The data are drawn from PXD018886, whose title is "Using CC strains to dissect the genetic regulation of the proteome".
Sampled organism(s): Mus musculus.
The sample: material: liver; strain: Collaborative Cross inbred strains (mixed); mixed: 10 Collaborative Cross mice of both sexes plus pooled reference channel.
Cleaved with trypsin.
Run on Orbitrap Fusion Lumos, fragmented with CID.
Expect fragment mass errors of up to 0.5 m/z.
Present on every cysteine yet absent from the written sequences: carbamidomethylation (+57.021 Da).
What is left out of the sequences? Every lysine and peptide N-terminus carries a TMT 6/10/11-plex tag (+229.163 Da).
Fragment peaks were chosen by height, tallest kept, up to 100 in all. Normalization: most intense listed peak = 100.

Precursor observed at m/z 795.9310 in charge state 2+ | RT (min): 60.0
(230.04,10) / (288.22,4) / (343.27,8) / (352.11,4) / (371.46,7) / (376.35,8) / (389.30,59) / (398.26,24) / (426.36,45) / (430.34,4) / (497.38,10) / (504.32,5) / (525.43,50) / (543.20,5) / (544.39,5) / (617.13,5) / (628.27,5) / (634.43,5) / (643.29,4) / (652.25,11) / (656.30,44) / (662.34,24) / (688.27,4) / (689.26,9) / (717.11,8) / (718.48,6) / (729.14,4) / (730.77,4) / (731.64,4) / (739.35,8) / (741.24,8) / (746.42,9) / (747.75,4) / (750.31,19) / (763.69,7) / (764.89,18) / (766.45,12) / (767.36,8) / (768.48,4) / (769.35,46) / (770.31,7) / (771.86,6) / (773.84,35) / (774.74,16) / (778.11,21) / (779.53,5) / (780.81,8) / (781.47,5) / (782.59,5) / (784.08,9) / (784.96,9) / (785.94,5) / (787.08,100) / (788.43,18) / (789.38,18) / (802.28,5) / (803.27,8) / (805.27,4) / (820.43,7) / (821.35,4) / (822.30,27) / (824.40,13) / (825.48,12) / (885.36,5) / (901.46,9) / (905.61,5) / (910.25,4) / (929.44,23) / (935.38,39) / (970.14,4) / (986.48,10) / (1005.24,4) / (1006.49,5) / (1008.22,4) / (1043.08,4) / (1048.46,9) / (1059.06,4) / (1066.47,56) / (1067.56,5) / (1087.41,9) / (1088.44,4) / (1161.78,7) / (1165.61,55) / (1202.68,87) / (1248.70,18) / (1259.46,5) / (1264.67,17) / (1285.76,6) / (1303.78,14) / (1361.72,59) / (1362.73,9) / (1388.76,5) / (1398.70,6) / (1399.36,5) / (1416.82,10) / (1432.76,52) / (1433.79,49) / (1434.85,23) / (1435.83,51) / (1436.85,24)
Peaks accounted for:
288.22 y(2)
389.30 y(3)
398.26 a(2)
426.36 b(2)
497.38 a(3)
504.32 y(4)
525.43 b(3)
628.27 a(4)
656.30 b(4)
662.34 y(6)
769.35 b(5)
770.31 b(5) isotope
787.08 prec-H2O²⁺
805.27 y(7)-NH3
822.30 y(7)
901.46 a(6)
929.44 b(6)
935.38 y(8)
986.48 b(7)
1048.46 y(9)-H2O
1066.47 y(9)
1067.56 y(9) isotope
1087.41 b(8)
1088.44 b(8) isotope
1165.61 y(10)
1202.68 b(9)
1264.67 y(11)
1285.76 b(10)-H2O
1303.78 b(10)
1388.76 a(11)
1398.70 b(11)-H2O
1416.82 b(11)
Putative IDs:
#1 PVVMLCGTDTIR | 0.99
Chemical formula: C65[13C]4H120N17[15N]O20S2; Precursor mass error: +0.1 ppm; Intensity explained: 52%; Bonds covered: 11 of 11; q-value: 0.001; Neutral mass: 1589.847 Da